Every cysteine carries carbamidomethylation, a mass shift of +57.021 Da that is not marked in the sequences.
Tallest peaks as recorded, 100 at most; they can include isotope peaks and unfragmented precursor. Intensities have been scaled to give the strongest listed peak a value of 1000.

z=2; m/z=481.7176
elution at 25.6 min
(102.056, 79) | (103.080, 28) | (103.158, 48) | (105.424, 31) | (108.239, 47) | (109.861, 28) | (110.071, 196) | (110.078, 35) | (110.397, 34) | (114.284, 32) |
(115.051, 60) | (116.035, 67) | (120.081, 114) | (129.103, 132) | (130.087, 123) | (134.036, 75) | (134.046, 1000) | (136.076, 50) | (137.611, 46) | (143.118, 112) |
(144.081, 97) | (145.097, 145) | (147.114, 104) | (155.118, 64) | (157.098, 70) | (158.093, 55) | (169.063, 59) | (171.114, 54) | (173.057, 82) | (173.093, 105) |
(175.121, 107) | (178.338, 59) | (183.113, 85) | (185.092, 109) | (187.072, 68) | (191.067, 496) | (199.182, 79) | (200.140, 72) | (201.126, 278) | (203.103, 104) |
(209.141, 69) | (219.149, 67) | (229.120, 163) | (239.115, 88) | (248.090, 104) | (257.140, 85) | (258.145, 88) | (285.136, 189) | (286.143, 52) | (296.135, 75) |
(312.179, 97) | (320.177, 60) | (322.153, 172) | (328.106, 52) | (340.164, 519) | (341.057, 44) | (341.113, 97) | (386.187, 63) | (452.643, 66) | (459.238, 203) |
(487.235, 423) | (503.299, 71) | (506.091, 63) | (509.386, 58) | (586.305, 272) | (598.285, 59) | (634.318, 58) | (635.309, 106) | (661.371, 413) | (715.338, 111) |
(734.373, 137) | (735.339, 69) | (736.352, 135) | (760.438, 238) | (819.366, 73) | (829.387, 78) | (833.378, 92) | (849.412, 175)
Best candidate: TTHFVEGGD
Conf.: high
Also possible: -
Chemical formula: C41H59N11O16
Precursor error: +6.8 ppm
Matched intensity: 54%
Cleavages seen: 7 of 8
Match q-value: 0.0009
Protein match: Large ribosomal subunit protein uL30 (RPL7, P18124)
Taxon: Homo sapiens
Residues the ladder does not order: none
Fragment annotation: y1 (134.046) | y2 (191.067) | y3 (248.090) | b2 (203.103) | b3 (340.164) | b4 (487.235) | b5 (586.305) | b6 (715.338) | b8 (829.387) | y1-H2O (116.035) | y2-H2O (173.057) | b2-H2O (185.092) | b3-H2O (322.153) | a4 (459.238) | int. GG (115.051) | int. EG-H2O (169.063) | int. EG (187.072) | int. VE-CO (201.126) | int. VE (229.120) | int. TH (239.115) | int. HF-CO (257.140) | int. HF (285.136) | int. VEG (286.143) | int. THF (386.187) | immonium E (102.056) | immonium H (110.071) | immonium F (120.081)

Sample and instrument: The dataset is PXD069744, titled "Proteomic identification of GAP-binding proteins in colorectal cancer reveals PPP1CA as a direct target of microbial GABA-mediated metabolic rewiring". Source species: Homo sapiens. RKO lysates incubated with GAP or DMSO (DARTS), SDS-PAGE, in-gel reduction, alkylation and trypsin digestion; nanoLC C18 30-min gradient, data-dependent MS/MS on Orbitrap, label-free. Sample conditions: strain: RKO; material: cell lysate; health: colorectal cancer; treatment: glyceraldehyde 3-phosphate. Proteolysis was carried out with trypsin. Measured on Orbitrap Fusion Lumos (HCD).